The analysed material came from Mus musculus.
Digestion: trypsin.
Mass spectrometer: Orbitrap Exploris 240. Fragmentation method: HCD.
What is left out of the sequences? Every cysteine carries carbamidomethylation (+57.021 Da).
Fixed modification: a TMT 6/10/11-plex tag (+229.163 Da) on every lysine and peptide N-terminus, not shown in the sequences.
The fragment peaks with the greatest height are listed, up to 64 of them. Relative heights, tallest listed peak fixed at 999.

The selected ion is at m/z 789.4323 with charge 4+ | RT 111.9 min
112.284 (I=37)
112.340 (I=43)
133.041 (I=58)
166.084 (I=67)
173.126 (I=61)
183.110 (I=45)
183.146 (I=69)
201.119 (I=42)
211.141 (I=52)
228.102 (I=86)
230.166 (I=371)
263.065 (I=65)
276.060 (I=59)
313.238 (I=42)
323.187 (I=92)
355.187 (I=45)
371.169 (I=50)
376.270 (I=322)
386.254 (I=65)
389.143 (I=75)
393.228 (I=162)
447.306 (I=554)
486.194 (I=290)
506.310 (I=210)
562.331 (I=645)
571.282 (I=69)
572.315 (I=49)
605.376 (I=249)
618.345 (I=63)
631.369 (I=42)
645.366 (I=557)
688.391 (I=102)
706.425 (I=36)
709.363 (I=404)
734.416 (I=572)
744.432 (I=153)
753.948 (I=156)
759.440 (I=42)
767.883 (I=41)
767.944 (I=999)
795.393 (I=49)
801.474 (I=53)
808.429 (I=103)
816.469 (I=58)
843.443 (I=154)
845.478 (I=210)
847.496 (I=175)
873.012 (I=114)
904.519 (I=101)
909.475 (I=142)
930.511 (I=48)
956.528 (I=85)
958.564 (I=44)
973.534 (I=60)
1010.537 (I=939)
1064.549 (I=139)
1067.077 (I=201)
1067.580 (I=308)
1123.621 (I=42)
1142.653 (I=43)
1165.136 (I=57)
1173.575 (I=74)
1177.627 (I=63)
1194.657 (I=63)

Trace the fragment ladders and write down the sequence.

The uncharged mass of the precursor at m/z 789.4323 (4+) is 3153.700 Da.

y series from the C-terminal end, starting value H2O + H+ (19.018):
y1 376.270: +357.252 = K(+229.16)
y2 447.306: +71.036 = A
y3 562.331: +115.025 = D
y4 709.363: +147.032 = M(+15.99)
y5 808.429: +99.066 = V
y6 909.475: +101.046 = T
Subtract the last y ion from the whole peptide (MH+): 2245.23 = an open gap

Series: b; read from: N-terminus; start: a proton (1.007):
b1 393.228: +392.221 = Y with the terminal +229.16
b2 506.310: +113.082 = L/I
b3 605.376: +99.066 = V
b4 734.416: +129.040 = E
b5 847.496: +113.080 = L/I
b6 904.519: +57.023 = G
b7 1064.549: +160.030 = C(+57.02)
b8 1177.627: +113.078 = L/I

Across the two ladders, b 1177.627 to the complement of y 909.475: 1068.61 = an open gap

From these steps alone: YLVELGCL<gap 1068.61>TVM(+15.99)DAK. L stands for leucine or isoleucine, which have the same mass.

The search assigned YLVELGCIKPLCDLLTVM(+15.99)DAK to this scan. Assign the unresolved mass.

The gap of 1068.61 is K(+229.16)PLC(+57.02)DLL, calculated 1068.620.
Whole peptide: calculated 3153.746 Da, measured 3153.700.

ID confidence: almost certain
Fragment ions: 133.041 is C(cam) immonium, 173.126 is TV-CO internal, 183.110 is TV-H2O internal, 183.146 is PL-CO internal, 201.119 is TV internal, 211.141 is PL internal, 230.166 is whole tag, 263.065 is M(+15.99)D internal, 276.060 is CD internal, 323.187 is y4-CH4SO^2, 355.187 is y4^2, 371.169 is PLC internal, 376.270 is y1, 389.143 is LCD internal, 393.228 is b1, 447.306 is y2, 486.194 is PLCD internal, 506.310 is b2, 562.331 is y3, 605.376 is b3, 631.369 is CIK internal, 645.366 is y4-CH4SO, 688.391 is GCIK internal, 706.425 is a4, 709.363 is y4, 734.416 is b4, 744.432 is y5-CH4SO, 767.944 is b9^2, 808.429 is y5, 816.469 is b10^2, 845.478 is y6-CH4SO, 847.496 is b5, 873.012 is b11^2, 904.519 is b6, 909.475 is y6, 958.564 is y7-CH4SO, 1010.537 is b13^2, 1064.549 is b7, 1067.077 is b14^2, 1067.580 is b14^2 13C, 1123.621 is b15^2, 1165.136 is b16-H2O^2, 1177.627 is b8